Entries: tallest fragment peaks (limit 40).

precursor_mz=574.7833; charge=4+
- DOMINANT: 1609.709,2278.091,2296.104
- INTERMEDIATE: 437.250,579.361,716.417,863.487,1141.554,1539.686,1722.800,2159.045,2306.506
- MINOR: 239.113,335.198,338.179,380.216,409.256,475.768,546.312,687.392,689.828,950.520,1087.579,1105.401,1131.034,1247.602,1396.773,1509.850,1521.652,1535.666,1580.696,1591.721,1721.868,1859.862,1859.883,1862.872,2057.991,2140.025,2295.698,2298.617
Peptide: HTVVHLAC[Carbamidomethyl]MC[Carbamidomethyl]HSFHYIKR
Chance of being right: 99%
Also possible: none found
Mods: carbamidomethylation on C8 and carbamidomethylation on C10; Monoisotopic mass: 2295.0976 Da; Species: Mus musculus; Precursor neutral mass: 2295.104 Da
Fragment ions:
* 239.113 = b(2)
* 335.198 = b(6)-H2O 2+
* 338.179 = b(3)
* 409.256 = a(4)
* 437.250 = b(4)
* 475.768 = y(7) 2+
* 579.361 = y(4)
* 687.392 = b(6)
* 689.828 = y(10) 2+
* 716.417 = y(5)
* 863.487 = y(6)
* 950.520 = y(7)
* 1087.579 = y(8)
* 1247.602 = y(9)
* 1521.652 = y(11)-NH3
* 1580.696 = b(13)
* 1591.721 = y(12)-H2O
* 1609.709 = y(12)
* 1722.800 = y(13)
* 1859.862 = y(14)
* 2057.991 = y(16)
* 2159.045 = y(17)
* 2296.104 = precursor

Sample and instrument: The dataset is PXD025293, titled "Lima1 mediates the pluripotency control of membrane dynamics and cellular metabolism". The sample originates from Mus musculus. Experimental condition: treatment: proximity-dependent biotinylation of Lima1 interactors; extract: anti-biotin antibody enrichment of biotinylated peptides. Proteolysis was carried out with trypsin. Instrument | timsTOF Pro. The software merged each recognised isotope cluster into one peak at charge 1.